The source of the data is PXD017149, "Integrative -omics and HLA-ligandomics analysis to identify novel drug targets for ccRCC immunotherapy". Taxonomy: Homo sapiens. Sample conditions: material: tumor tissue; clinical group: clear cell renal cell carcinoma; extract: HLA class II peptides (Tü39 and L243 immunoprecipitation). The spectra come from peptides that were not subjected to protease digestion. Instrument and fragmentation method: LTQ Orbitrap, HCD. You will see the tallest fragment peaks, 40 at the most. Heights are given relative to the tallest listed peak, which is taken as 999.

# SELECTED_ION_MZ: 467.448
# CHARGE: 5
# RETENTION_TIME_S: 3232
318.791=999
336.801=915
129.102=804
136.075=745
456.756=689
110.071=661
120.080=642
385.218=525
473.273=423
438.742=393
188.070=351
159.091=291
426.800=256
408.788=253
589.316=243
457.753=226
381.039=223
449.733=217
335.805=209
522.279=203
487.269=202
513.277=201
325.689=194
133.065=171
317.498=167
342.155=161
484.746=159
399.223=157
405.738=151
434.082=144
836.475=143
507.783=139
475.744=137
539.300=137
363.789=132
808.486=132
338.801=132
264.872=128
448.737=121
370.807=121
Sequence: RLDHKFDLMYAKRAFVHW - 90%
Calculated monoisotopic mass: 2332.2051 Da; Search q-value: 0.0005; Residues the ladder does not order: R1-D3, D7-L8, A11-V16, H17-W18
Annotated peaks: 136.075 [Y immonium], 110.071 [H immonium], 120.080 [F immonium], 385.218 [b3], 159.091 [W immonium], 589.316 [y9++], 522.279 [b4], 513.277 [b8++], 325.689 [b5++], 342.155 [y2], 399.223 [b6++], 507.783 [y8++]